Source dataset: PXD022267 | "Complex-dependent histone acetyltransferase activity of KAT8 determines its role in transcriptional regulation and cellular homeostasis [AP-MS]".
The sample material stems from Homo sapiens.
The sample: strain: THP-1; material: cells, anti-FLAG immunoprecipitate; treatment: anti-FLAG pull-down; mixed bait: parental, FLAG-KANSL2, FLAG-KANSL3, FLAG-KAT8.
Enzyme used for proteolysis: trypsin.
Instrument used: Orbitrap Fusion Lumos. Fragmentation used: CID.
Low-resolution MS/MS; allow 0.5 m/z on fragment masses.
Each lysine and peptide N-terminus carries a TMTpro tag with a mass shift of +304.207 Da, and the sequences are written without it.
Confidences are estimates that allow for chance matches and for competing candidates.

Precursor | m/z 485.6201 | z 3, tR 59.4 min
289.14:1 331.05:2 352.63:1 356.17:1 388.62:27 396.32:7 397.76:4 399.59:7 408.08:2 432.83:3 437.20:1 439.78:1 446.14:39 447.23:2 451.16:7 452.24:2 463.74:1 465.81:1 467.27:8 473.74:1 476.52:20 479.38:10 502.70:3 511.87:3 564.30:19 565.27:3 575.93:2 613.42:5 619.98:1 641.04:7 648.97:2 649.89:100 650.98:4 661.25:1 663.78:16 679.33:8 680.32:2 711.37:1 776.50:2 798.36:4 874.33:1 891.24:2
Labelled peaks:
451.16	y1+
564.30	y2+
679.33	y3+
397.76	y4++
446.14	b5++
502.70	b6++
388.62	b4++ or y4-H2O++
452.24	y1+ M+1
565.27	y2+ M+1
680.32	y3+ M+1
Peptide candidates: {"RAEDDLK": "98%"}
Formula: C50[13C]14H109N13[15N]4O20 | Calculated mass: 1453.8386 Da | Precursor error: -0.1 ppm | Explained intensity: 34% | Bonds covered: 4 of 6 | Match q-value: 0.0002 | From protein: Troponin T, fast skeletal muscle (TNNT3, P45378) | Precursor neutral mass: 1453.838 Da